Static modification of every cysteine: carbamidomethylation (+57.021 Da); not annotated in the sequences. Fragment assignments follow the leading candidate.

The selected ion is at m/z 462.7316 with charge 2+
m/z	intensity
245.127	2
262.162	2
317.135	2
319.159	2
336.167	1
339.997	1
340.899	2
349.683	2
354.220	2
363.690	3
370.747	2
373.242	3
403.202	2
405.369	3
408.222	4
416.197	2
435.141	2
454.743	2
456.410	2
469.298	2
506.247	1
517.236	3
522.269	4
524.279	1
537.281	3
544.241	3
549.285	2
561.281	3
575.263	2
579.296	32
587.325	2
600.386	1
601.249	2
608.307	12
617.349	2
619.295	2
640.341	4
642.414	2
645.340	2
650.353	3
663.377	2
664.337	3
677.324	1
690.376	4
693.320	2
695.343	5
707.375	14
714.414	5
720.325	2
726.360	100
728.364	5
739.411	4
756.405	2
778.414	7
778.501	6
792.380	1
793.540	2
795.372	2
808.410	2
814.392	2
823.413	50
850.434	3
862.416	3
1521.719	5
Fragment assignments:
- y4+, 408.22
- y5+, 522.27
- y6+, 579.30
- y7+, 726.36
- y8+, 823.41
- b4+, 403.20
- b5+, 517.24
- int. PF, 245.13
- int. PFGN, 416.20
Matches:
- TPFGNFGGK (confidence 99%)
Calculated monoisotopic mass: 923.4501 Da | Bonds covered: 5 of 8 | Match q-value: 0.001 | Order not fixed by the main ion series: F6-K9

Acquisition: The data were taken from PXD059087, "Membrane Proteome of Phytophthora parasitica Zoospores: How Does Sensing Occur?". Organism(s): Phytophthora nicotianae. The sample: material: zoospore cell body membrane fraction; time: zoospore stage; medium: V8 liquid medium, then 2% water agar for 7 days, zoospores released in water; extract: membrane-enriched (Mem-PER), SDS-PAGE gel band in-gel tryptic digest. For digestion, trypsin was used. What were the spectra measured on? timsTOF Pro.